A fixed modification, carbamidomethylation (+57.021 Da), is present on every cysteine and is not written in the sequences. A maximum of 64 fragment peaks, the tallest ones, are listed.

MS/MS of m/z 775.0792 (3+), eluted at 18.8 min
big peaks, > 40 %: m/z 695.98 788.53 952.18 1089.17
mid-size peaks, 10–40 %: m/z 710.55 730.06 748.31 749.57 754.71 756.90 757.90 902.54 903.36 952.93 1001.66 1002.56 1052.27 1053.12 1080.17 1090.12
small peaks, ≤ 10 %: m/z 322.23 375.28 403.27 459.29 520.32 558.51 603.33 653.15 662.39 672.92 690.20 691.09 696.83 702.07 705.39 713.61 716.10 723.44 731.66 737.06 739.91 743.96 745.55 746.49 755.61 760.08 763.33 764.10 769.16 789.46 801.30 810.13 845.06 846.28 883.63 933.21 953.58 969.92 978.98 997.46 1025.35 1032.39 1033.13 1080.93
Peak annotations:
y4: 459.29
y6: 705.39
y10(2+): 603.33
y12(2+): 710.55
y13(2+): 760.08
y14(2+): 788.53
y15(2+): 845.06
y16(2+): 902.54
y17(2+): 952.18
y18(2+): 1001.66
y19(2+): 1052.27
b3: 322.23
b5: 520.32
b7: 748.31
b15(2+): 810.13
b16(2+): 883.63
b17(2+): 933.21
b19(2+): 1032.39
b20(2+): 1089.17
b20-18(2+): 1080.17
parent-18(3+): 769.16
Call: GYTVVDLGVDVKEDQFVQAIK
Probability correct: 99%
Next best: none found
Mods: none
Theoretical neutral mass: 2322.2107 Da
Matched intensity: 54%
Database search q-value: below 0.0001
Precursor neutral mass: 2322.216 Da
Residues whose order the peaks leave open: G1-Y2, D10-V11, K12-Q15, Q18-A19

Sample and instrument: Taxon: Eubacterium limosum. Experimental condition: strain: ATCC 8486; genome: CP019962.1; material: cells; treatment: gamma-butyrobetaine as growth substrate; dose: 50 mM; medium: defined anaerobic low salt medium. Proteolysis: trypsin. Recorded on Orbitrap Fusion. Fragment m/z values are accurate only to about 0.5.